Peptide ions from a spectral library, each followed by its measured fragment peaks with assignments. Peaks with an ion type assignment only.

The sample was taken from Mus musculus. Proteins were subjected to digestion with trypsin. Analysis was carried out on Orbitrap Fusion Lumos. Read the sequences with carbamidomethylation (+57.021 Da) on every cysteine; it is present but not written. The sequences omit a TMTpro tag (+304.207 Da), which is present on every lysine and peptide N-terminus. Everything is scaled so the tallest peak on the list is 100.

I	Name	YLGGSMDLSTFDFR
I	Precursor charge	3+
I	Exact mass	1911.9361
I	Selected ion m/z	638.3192
m/z (Th)	rel_int %	Annotation
322.187	100	y2
772.361	61	y6
468.277	57	b1
782.435	54	b5
695.403	45	b4
1028.501	45	b7
581.361	36	b2
764.424	28	b5-H2O
1000.470	27	y8
885.444	25	y7
685.329	25	y5
754.440	18	a5
120.080	17	imm(F)
175.119	15	y1
440.282	13	a1
305.214	13	whole tag
305.160	12	y2-NH3
584.282	12	y4
201.123	11	LS internal
247.074	9	MD internal
437.214	8	y3
219.079	5	SM internal
334.106	5	SMD internal
136.075	5	imm(Y)
158.092	5	y1-NH3
913.475	4	b6
263.102	4	FD internal
982.459	4	y8-H2O
229.118	4	DL internal
1010.492	4	b7-H2O
235.107	4	FD-CO internal
191.084	4	SM-CO internal
420.187	3	y3-NH3
667.408	3	a4
754.348	3	y6-H2O
1131.510	3	y9
Conf.: firm, 99%

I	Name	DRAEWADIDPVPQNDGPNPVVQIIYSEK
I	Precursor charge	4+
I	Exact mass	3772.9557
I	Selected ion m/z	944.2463
m/z (Th)	rel_int %	Annotation
1376.674	100	b9
1572.794	65	b11
1148.562	58	b7
1473.727	31	b10
1544.800	23	a11
667.393	20	y3
451.319	17	y1
830.456	16	y4
455.187	12	PQND internal
169.133	11	PV-CO internal
226.118	11	PQ internal
580.361	9	y2
1261.647	8	b8
197.128	7	PV internal
340.161	7	PQN internal
424.255	6	PVVQ internal
212.102	5	PN internal
1148.047	5	b18(2+)
228.133	5	VQ internal
136.075	5	imm(Y)
305.214	5	whole tag
2083.988	4	b16
679.834	4	b9-H2O(2+)
269.124	4	GPN internal
1139.537	3	b18-NH3(2+)
1013.990	3	b15(2+)
296.196	3	PVV internal
512.209	3	PQNDG internal
325.186	2	VPQ internal
812.441	2	y4-H2O
1358.661	2	b9-H2O
777.895	2	b11-H2O(2+)
420.241	2	b1
562.351	2	y2-H2O
1056.620	2	y6
517.273	2	b6(2+)
Conf.: firm, 99%

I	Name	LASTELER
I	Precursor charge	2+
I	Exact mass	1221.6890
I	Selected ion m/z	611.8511
m/z (Th)	rel_int %	Annotation
175.119	100	y1
305.214	69	whole tag
418.298	51	b1
548.372	27	a3
158.092	25	y1-NH3
806.457	23	b5
390.303	20	a1
805.401	17	y7
417.245	16	y3
576.367	10	b3
489.334	9	b2
112.087	9	imm(R-NH3)
Conf.: good, 95%

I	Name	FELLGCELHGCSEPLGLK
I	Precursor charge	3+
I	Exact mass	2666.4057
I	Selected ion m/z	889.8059
m/z (Th)	rel_int %	Annotation
451.319	100	y1
564.403	39	y2
305.213	36	whole tag
110.071	34	imm(H)
694.407	32	b3
1153.585	27	b7
227.102	25	EP internal
831.560	22	y5
807.492	19	b4
581.324	18	b2
621.424	16	y3
120.080	16	imm(F)
864.512	11	b5
195.087	9	HG internal
1266.667	9	b8
452.282	9	b1
1024.547	7	b6
199.107	6	EP-CO internal
996.548	6	a6
268.165	5	PLG internal
666.413	4	a3
211.144	4	PL internal
424.286	4	a1
734.509	4	y4
Conf.: firm, 99%